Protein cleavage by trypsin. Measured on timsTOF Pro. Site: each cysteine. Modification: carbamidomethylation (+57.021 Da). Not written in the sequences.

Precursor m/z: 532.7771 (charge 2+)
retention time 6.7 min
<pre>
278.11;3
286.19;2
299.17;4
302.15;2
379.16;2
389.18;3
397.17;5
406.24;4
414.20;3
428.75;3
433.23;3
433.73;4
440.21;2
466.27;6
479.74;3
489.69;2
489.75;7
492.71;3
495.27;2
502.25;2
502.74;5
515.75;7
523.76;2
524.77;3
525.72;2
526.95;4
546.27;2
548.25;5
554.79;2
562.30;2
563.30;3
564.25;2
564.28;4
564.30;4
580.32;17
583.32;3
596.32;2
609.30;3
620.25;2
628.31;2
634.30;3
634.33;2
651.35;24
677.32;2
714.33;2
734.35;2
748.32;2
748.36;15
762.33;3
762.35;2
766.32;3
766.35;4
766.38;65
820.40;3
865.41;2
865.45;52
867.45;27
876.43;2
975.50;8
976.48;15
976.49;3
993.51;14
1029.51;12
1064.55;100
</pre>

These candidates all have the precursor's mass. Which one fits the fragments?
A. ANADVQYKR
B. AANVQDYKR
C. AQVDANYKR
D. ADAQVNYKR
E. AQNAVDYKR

C, i.e. AQVDANYKR. Matches among the b and y ions: 3 for A, 3 for B, 10 for C, 4 for D and 5 for E.

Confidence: 99%
Ions assigned: 278.11 internal-NY, 286.19 y_2-NH3, 299.17 b_3, 397.17 b_4-NH3, 414.20 b_4, 433.23 y_7++, 466.27 y_3, 523.76 precursor-H2O++, 563.30 y_4-NH3, 580.32 y_4, 634.33 y_5-NH3, 651.35 y_5, 762.35 b_7, 766.38 y_6, 865.45 y_7, 975.50 y_8-H2O, 976.49 y_8-NH3, 993.51 y_8, 1064.55 precursor